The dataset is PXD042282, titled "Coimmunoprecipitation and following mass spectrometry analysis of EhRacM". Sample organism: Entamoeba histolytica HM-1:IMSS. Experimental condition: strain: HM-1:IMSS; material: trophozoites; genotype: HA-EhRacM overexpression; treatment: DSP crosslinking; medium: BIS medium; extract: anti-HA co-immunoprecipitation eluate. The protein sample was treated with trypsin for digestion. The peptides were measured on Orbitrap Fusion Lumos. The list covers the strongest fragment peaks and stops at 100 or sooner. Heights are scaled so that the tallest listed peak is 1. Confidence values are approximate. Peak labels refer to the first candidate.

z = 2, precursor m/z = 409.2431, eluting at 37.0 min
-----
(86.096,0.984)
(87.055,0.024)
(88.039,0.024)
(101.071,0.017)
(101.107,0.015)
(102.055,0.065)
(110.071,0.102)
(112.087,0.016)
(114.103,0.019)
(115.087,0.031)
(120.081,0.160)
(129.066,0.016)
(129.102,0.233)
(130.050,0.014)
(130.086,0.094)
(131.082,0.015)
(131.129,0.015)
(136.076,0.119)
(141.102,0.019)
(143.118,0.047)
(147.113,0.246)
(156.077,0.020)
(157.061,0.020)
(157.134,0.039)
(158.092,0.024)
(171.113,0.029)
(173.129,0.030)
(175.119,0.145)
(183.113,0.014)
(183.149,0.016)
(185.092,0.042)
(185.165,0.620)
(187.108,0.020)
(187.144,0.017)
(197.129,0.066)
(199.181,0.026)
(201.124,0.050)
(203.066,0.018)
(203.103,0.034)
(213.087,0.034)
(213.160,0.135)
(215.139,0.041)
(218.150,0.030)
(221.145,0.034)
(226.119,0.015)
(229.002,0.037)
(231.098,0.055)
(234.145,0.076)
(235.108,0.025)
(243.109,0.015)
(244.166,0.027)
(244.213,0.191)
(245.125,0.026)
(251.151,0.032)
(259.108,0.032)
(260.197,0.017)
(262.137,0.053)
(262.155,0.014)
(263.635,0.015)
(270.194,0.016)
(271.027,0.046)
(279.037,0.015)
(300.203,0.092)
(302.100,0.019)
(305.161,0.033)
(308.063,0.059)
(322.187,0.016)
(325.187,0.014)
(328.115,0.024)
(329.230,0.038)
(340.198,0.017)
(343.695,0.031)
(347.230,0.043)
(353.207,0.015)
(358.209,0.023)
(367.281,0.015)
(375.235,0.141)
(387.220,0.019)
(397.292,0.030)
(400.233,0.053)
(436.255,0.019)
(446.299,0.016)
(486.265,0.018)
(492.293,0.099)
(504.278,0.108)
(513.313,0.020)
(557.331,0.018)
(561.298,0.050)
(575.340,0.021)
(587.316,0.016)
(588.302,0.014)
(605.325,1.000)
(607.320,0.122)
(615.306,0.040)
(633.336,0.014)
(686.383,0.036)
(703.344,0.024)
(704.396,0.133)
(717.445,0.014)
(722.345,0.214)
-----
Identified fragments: 86.096 L/I immonium; 102.055 E immonium; 112.087 R-NH3 immonium; 158.092 y1-NH3; 173.129 internal VT-CO; 175.119 y1; 183.113 internal VT-H2O; 185.165 a2; 201.124 internal VT; 203.103 internal TE-CO; 213.087 internal TE-H2O; 213.160 b2; 231.098 internal TE; 245.125 y2-NH3; 343.695 y6-H2O²⁺; 358.209 y3-NH3; 375.235 y3; 400.233 precursor-H2O²⁺; 486.265 y4-H2O; 504.278 y4; 587.316 y5-H2O; 588.302 y5-NH3; 605.325 y5; 686.383 y6-H2O; 704.396 y6
First choice: LVTELSR (99%)
Chemical formula: C35H64N10O12
Error: +1.4 ppm
Intensity explained: 53%
Bonds covered: 5 of 6
From protein: CYRIA/CYRIB Rac1 binding domain-containing protein (EHI_095810, C4M3D8)
Species: Entamoeba histolytica
Measured neutral mass: 816.472 Da
Stretches of unproven order: L5-S6